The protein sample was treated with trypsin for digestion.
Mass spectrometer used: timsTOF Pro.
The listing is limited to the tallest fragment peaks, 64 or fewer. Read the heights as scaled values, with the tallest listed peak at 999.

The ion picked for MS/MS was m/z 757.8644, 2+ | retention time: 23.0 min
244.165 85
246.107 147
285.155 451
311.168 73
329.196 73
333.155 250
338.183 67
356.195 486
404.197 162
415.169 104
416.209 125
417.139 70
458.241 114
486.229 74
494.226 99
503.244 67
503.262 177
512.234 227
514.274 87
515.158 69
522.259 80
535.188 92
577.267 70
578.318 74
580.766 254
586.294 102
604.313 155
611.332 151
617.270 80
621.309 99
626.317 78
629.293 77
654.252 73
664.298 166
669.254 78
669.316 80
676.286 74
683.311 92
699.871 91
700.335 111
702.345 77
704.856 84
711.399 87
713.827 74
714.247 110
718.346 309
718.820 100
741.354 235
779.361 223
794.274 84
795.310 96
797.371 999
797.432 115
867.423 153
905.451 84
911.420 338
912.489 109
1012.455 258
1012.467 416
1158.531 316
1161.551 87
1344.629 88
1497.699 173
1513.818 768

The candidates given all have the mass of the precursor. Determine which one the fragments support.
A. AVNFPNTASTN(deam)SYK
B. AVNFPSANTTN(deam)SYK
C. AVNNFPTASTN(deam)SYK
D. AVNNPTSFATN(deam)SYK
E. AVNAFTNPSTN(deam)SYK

Option E: AVNAFTNPSTN(deam)SYK. Matches among the b and y ions: 3 for A, 3 for B, 3 for C, 3 for D and 10 for E.

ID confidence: 0.90
Interpreted peaks: b3 = 285.155; int. NAF = 333.155; b4-18 = 338.183; b4 = 356.195; b5-17 = 486.229; y4-18 = 494.226; b5 = 503.262; y4 = 512.234; b6-18 = 586.294; b6 = 604.313; y12-17^2 = 664.298; b7-18 = 700.335; y13-17^2 = 713.827; b7 = 718.346; y7-18 = 779.361; y7 = 797.371; y8 = 911.420; y9 = 1012.455; y12 = 1344.629